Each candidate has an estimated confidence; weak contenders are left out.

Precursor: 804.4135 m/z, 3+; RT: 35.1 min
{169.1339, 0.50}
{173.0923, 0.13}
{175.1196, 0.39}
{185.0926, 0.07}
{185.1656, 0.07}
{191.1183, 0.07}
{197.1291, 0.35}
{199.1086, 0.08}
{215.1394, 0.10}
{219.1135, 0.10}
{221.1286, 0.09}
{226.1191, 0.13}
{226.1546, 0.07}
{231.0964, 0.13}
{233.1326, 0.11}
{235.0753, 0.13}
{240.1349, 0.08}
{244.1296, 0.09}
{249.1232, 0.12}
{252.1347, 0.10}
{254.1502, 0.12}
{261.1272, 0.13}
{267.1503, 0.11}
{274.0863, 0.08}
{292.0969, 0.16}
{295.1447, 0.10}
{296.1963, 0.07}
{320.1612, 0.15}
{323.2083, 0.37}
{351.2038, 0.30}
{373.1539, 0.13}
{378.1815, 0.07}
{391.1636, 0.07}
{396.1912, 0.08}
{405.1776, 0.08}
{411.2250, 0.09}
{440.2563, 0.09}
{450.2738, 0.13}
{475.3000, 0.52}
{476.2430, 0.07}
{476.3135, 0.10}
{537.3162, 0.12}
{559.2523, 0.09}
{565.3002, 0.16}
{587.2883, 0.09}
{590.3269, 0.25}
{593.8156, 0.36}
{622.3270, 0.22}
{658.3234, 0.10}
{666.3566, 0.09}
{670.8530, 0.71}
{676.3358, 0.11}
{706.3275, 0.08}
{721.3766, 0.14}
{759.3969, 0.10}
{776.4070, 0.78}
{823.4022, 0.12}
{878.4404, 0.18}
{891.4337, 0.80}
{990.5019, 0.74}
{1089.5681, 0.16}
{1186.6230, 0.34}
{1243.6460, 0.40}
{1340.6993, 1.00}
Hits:
1. VGSM[Oxidation]LTAFFTPGPVVDWDTAKR, probability 99%
Theoretical neutral mass: 2410.1991 Da
Precursor mass error: +8.1 ppm
Share of listed intensity explained: 86%
Bond coverage: 15 of 21
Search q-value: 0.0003
Protein match: Glutamate-1-semialdehyde 2,1-aminomutase (hemL, A0A0K2GJ57)
Protein positions: 353-374
Species: Nitrospira moscoviensis
Neutral mass: 2410.219 Da
Order taken from the database: V1-S3, L5-A7, T19-K21
Identified fragments: 1340.70: y12 | 891.43: y7 | 776.41: y6 | 990.50: y8 | 670.85: y12^2+ | 475.30: y4 | 169.13: internal-PV-CO | 1243.65: y11 | 175.12: y1 | 593.82: y10^2+ | 197.13: internal-PV | 1186.62: y10 | 351.20: internal-PGPV | 590.33: y5 | 622.33: y11^2+ | 292.10: internal-GSM[Oxidation] | 565.30: internal-PGPVVD | 1089.57: y9 | 320.16: internal-TAF | 721.38: y13^2+ | 235.08: internal-SM[Oxidation] | 173.09: internal-TA | 226.12: b3-H2O | 450.27: internal-PGPVV | 373.15: b4-H2O | 261.13: internal-M[Oxidation]L | 254.15: internal-GPV | 249.12: internal-FT | 823.40: b8 | 233.13: internal-M[Oxidation]L-CO | 267.15: internal-FF-CO | 676.34: b7 | 295.14: internal-FF | 658.32: b7-H2O | 252.13: internal-PGP | 219.11: internal-AF | 215.14: internal-LT | 411.23: internal-PVVD | 221.13: internal-FT-CO | 244.13: b3 | 587.29: b6-H2O | 199.11: internal-TP | 396.19: internal-FFT | 274.09: internal-GSM[Oxidation]-H2O | 378.18: internal-FFT-H2O | 296.20: internal-PVV | 391.16: b4 | 191.12: internal-AF-CO

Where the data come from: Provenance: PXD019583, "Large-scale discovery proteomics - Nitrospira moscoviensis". Source organism: Nitrospira moscoviensis. The sample: strain: M-1; genome: NZ_CP011801.1; material: cells; medium: NOB mineral salts medium with nitrite; setting: membrane bioreactor, steady state; extract: membrane protein fraction (DDM solubilised). The protease used was trypsin. Instrument of acquisition: Q Exactive.